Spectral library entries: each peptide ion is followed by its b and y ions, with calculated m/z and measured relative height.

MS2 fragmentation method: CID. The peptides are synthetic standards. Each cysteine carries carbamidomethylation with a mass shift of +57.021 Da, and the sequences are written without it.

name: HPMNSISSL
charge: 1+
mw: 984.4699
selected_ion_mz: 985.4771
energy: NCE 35
peak_mz: [366.16, 419.25, 480.20, 506.28, 567.23, 620.33, 680.32, 751.37, 767.35, 848.42, 854.38]
h: [20, 40, 60, 10, 90, 90, 160, 749, 130, 999, 390]
label: ["b3", "y4", "b4", "y5", "b5", "y6", "b6", "y7", "b7", "y8", "b8"]

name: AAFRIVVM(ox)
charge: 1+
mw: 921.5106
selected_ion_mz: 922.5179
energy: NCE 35
peak_mz: [446.25, 477.27, 559.34, 633.38, 658.40, 757.47, 780.44]
h: [100, 10, 50, 10, 100, 999, 20]
label: ["b4", "y4", "b5", "y5", "b6", "b7", "y6"]

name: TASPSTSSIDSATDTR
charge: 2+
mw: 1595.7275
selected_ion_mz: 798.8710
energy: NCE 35
peak_mz: [260.12, 276.17, 357.18, 391.19, 444.21, 483.23, 492.24, 526.75, 545.26, 563.28, 620.79, 632.29, 650.31, 669.31, 712.83, 719.32, 765.34, 832.40, 878.42, 947.43, 965.45, 1034.46, 1052.49, 1105.50, 1153.53, 1206.55, 1240.57, 1321.58, 1337.62, 1424.65]
h: [20, 140, 10, 30, 40, 20, 80, 20, 30, 30, 30, 40, 160, 999, 669, 70, 220, 40, 90, 70, 170, 30, 150, 20, 40, 30, 30, 90, 100, 20]
label: ["b3", "y2", "b4", "y3", "b5", "y9++", "y4", "y10++", "b6", "y5", "y12++", "b7", "y6", "y13++", "y14++", "b8", "y7", "b9", "y8", "b10", "y9", "b11", "y10", "b12", "y11", "b13", "y12", "b14", "y13", "y14"]

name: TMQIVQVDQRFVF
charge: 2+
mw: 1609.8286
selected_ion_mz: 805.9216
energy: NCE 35
peak_mz: [361.15, 474.24, 568.32, 573.31, 600.31, 673.85, 689.88, 696.38, 701.37, 723.38, 811.41, 910.48, 915.46, 1038.54, 1043.52, 1137.61, 1199.62, 1346.69]
h: [10, 20, 30, 30, 290, 480, 20, 40, 30, 999, 10, 20, 10, 40, 20, 30, 40, 40]
label: ["b3", "b4", "y4", "b5", "b10++", "b11++", "y11++", "y5", "b6", "b12++", "y6", "y7", "b8", "y8", "b9", "y9", "b10", "b11"]

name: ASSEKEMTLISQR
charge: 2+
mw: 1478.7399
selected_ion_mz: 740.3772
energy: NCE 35
peak_mz: [303.18, 375.15, 390.21, 503.25, 553.31, 616.38, 617.83, 632.29, 653.32, 661.34, 704.86, 717.43, 763.33, 848.47, 864.38, 977.46, 1090.54, 1105.60, 1177.58, 1234.65, 1305.64, 1321.68]
h: [30, 50, 330, 300, 180, 240, 110, 190, 20, 190, 140, 380, 90, 639, 60, 999, 190, 190, 30, 30, 30, 10]
label: ["y2", "b4", "y3", "b5", "y9++", "y5", "y10++", "b6", "b12++", "y11++", "y12++", "y6", "b7", "y7", "b8", "b9", "b10", "y9", "b11", "y10", "b12", "y11"]

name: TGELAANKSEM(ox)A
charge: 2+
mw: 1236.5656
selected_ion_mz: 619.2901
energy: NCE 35
peak_mz: [237.09, 288.12, 348.16, 366.13, 383.67, 401.20, 419.19, 436.73, 453.16, 472.24, 475.73, 501.25, 540.26, 543.28, 568.77, 574.77, 581.26, 657.32, 695.30, 766.34, 785.42, 837.38, 872.45, 950.46, 1001.49, 1079.50]
h: [186, 197, 35, 46, 70, 279, 23, 70, 128, 383, 46, 81, 151, 325, 58, 999, 372, 81, 500, 964, 163, 825, 151, 256, 534, 12]
label: ["y2", "b3", "y6++", "y3", "y7++", "b4", "y8++", "b9++", "y4", "b5", "y9++", "b10++", "y10++", "b6", "y11++", "b11++", "y5", "b7", "y6", "y7", "b8", "y8", "b9", "y9", "b10", "y10"]

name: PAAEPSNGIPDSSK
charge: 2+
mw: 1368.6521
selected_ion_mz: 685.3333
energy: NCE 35
peak_mz: [240.13, 321.18, 369.18, 436.20, 452.72, 466.23, 501.25, 533.26, 553.26, 565.77, 601.29, 636.81, 646.34, 667.30, 703.36, 724.33, 817.41, 837.41, 904.44, 934.46, 1001.49, 1049.49, 1130.53, 1136.52, 1201.57, 1223.55, 1272.61]
h: [90, 60, 300, 30, 10, 20, 110, 569, 30, 50, 30, 50, 30, 619, 60, 20, 40, 250, 50, 10, 999, 70, 80, 10, 120, 30, 20]
label: ["b3", "y3", "b4", "y4", "y9++", "b5", "y10++", "y5", "b6", "y11++", "y12++", "y13++", "y6", "b7", "y7", "b8", "y8", "b9", "y9", "b10", "y10", "b11", "y11", "b12", "y12", "b13", "y13"]

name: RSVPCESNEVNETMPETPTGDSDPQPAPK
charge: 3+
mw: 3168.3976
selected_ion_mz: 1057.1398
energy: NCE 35
peak_mz: [315.20, 343.21, 412.26, 530.23, 540.31, 579.76, 600.29, 605.29, 637.37, 655.81, 701.31, 720.34, 729.33, 751.83, 752.39, 768.86, 816.37, 817.35, 834.38, 839.43, 884.91, 930.41, 949.43, 954.45, 980.92, 1006.45, 1011.47, 1059.45, 1079.97, 1108.48, 1112.52, 1120.50, 1158.52, 1166.00, 1209.57, 1267.03, 1272.56, 1310.62, 1365.58, 1379.58, 1401.61, 1414.11, 1428.11, 1439.66, 1463.64, 1536.72, 1633.69, 1667.76, 1768.81, 1859.79, 1960.84]
h: [10, 40, 50, 10, 20, 20, 40, 100, 310, 40, 90, 30, 50, 150, 40, 999, 40, 260, 160, 90, 40, 90, 70, 70, 370, 80, 90, 10, 20, 40, 40, 10, 140, 50, 609, 70, 50, 140, 10, 120, 70, 120, 20, 30, 120, 729, 549, 40, 20, 20, 20]
label: ["y3", "b3", "y4", "b9++", "y5", "b10++", "b5", "y12++", "y6", "y13++", "b12++", "y14++", "b6", "b13++", "y7", "y15++", "b7", "b14++", "y16++", "y8", "y17++", "b8", "y18++", "y9", "b17++", "y19++", "y10", "b9", "b19++", "b20++", "y11", "y21++", "b10", "b21++", "y12", "b23++", "b11", "y13", "y25++", "b25++", "b12", "y26++", "b26++", "y14", "y27++", "y15", "b14", "y16", "y17", "b16", "b17"]

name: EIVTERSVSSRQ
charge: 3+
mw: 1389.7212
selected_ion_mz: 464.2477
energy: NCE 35
peak_mz: [239.12, 243.13, 288.66, 390.21, 408.22, 410.23, 443.25, 457.75, 474.75, 477.24, 525.27, 544.78, 574.80, 576.31, 622.83, 631.35, 663.34]
h: [60, 30, 10, 130, 20, 410, 30, 20, 230, 999, 490, 30, 250, 40, 30, 10, 20]
label: ["y4++", "b2", "y5++", "y3", "b7++", "y7++", "b4", "b8++", "y8++", "y4", "y9++", "b10++", "y10++", "y5", "b11++", "y11++", "y6"]

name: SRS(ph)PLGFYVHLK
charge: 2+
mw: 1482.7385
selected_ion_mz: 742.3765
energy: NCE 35
peak_mz: [244.14, 260.20, 397.26, 411.14, 413.19, 432.24, 488.78, 494.72, 496.32, 508.19, 537.31, 544.25, 612.78, 620.81, 621.28, 659.39, 669.32, 678.30, 698.86, 806.46, 825.37, 863.48, 976.56, 988.43, 1073.61, 1087.50, 1224.56, 1240.61, 1337.64]
h: [40, 40, 140, 80, 20, 10, 20, 40, 100, 30, 20, 50, 320, 999, 539, 480, 420, 360, 300, 40, 60, 70, 30, 50, 110, 110, 50, 30, 30]
label: ["b2", "y2", "y3", "b3", "b7++", "y7++", "y8++", "b8++", "y4", "b4", "y9++", "b9++", "b10++", "y10++", "b5", "y5", "b11++", "b6", "y11++", "y6", "b7", "y7", "y8", "b8", "y9", "b9", "b10", "y10", "b11"]

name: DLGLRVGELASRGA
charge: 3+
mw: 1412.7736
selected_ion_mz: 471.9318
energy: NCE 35
peak_mz: [229.12, 231.13, 286.14, 287.67, 303.18, 327.70, 356.21, 380.70, 390.21, 399.22, 420.73, 430.24, 461.25, 477.27, 508.29, 512.79, 555.32, 556.31, 564.83, 574.33, 593.34, 634.36, 649.88, 654.39, 840.46, 953.54]
h: [170, 10, 30, 60, 100, 10, 10, 10, 270, 50, 50, 30, 220, 90, 140, 250, 50, 190, 60, 60, 999, 20, 80, 20, 60, 10]
label: ["b2", "y5++", "b3", "y6++", "y3", "b6++", "b7++", "y8++", "y4", "b4", "b8++", "y9++", "y5", "b9++", "y10++", "b10++", "b5", "b11++", "y11++", "y6", "y12++", "b12++", "y13++", "b6", "b8", "b9"]

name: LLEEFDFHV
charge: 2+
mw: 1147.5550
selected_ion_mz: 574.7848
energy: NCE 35
peak_mz: [227.18, 255.15, 259.12, 332.66, 356.22, 402.21, 461.70, 485.26, 516.25, 517.24, 518.24, 632.33, 664.31, 747.36, 793.35, 894.42, 922.39, 1031.48, 1035.48]
h: [321, 48, 24, 24, 71, 178, 143, 143, 738, 404, 214, 48, 250, 107, 250, 36, 999, 36, 24]
label: ["b2", "y2", "y4++", "y5++", "b3", "y3", "y7++", "b4", "b8++", "y4", "y8++", "b5", "y5", "b6", "y6", "b7", "y7", "b8", "y8"]